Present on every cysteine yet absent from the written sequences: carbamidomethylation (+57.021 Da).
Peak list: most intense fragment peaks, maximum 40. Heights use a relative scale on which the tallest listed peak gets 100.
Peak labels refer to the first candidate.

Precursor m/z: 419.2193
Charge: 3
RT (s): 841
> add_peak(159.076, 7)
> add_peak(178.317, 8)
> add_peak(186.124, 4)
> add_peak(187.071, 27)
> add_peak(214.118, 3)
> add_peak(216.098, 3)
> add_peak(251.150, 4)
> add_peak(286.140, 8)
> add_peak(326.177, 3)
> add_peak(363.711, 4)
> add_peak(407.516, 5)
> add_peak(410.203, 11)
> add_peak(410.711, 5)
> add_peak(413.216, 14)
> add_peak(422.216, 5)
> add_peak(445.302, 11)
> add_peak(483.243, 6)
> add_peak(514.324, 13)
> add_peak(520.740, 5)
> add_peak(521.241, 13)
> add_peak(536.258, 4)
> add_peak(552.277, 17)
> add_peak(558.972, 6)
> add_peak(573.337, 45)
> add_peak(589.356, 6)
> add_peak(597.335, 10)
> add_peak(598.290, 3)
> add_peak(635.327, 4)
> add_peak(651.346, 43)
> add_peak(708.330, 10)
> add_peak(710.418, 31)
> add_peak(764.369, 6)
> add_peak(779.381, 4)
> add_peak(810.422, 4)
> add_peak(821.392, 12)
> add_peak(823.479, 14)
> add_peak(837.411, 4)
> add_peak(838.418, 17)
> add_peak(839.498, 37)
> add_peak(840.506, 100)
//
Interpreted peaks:
764.37 b7+
810.42 y7-H2O+
410.20 b4-H2O+
422.22 b8-H2O++
413.22 parent-H2O+++
Possible sequences: {"QAVEQAHPFTK": 0.60}

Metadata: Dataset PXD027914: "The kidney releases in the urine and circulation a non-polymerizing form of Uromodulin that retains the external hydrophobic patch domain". The study asks whether a non-polymerizing form of uromodulin that keeps the external hydrophobic patch (THP+EHP) exists in urine and serum. Uromodulin was immunoprecipitated from human urine (after removing polymerizing THP) or from serum and digested with trypsin or chymotrypsin to map its C terminus by LC-MS/MS with different fragmentation modes. Recorded for this sample: organism: Homo sapiens; method: Orbitrap Fusion Lumos, trypsin digest, EThcD. The proteins were cleaved with trypsin. Note that fragmentation was by EThcD.